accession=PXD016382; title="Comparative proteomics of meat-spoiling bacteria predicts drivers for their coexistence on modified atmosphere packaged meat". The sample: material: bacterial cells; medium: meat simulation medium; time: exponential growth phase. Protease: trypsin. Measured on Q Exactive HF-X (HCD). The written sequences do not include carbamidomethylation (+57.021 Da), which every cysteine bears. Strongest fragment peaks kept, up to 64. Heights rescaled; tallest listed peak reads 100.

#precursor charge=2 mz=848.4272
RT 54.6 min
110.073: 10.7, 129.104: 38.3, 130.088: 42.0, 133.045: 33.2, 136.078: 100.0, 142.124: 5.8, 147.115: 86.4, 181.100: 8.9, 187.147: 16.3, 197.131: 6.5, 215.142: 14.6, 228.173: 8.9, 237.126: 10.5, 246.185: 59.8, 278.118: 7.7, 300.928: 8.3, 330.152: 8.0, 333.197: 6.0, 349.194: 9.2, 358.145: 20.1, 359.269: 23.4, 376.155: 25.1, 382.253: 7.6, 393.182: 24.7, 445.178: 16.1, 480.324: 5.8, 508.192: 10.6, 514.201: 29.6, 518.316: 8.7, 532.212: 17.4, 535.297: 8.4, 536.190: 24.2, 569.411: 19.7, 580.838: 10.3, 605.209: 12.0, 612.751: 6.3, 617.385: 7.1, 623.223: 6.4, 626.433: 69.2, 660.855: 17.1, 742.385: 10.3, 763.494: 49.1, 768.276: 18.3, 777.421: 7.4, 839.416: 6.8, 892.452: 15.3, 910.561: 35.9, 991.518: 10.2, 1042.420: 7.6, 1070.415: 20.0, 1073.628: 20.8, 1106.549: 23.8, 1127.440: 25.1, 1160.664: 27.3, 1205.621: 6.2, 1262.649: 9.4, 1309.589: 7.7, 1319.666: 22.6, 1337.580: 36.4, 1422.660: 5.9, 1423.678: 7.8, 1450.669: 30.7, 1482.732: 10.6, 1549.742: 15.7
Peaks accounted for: [(136.08, "Y immonium"), (147.12, "y1"), (626.43, "y6"), (246.19, "y2"), (763.49, "y7"), (130.09, "y1-NH3"), (129.10, "y1-H2O"), (1337.58, "b11"), (910.56, "y8"), (133.05, "C(cam) immonium"), (1450.67, "b12"), (1160.66, "y10"), (1127.44, "b9"), (376.16, "b3"), (536.19, "b4"), (359.27, "y3"), (1073.63, "y9"), (358.15, "b3-H2O"), (1070.42, "b8"), (569.41, "y5"), (768.28, "b6-H2O"), (660.86, "y11++"), (1549.74, "b13"), (605.21, "b5-H2O"), (110.07, "H immonium"), (508.19, "a4"), (580.84, "y10++"), (742.39, "y12++"), (228.17, "y2-H2O"), (1309.59, "a11"), (1042.42, "a8"), (382.25, "y7++"), (839.42, "prec-H2O++"), (623.22, "b5"), (612.75, "b10++")]
Sequence: (-17.03)-QTYCSYFHGPLLVK
Estimated confidence: near certain, 99%
Modified residues: cyclisation to pyroglutamate on the N-terminus
Formula: C80H114N18O21S
Mass error: +16.0 ppm
Share of listed intensity explained: 74%
Cleavages seen: 12 of 13
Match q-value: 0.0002
Residues whose order the peaks leave open: Q1-T2
Likely co-fragmented peptide: ITYGGVDVDLETTWK/2 at m/z 848.93, with b2 215.14, y2 333.20, y4 535.30, y6 777.42, y7 892.45, y8 991.52, y9 1106.55, y10 1205.62, y11 1262.65, y12 1319.67, y13 1482.73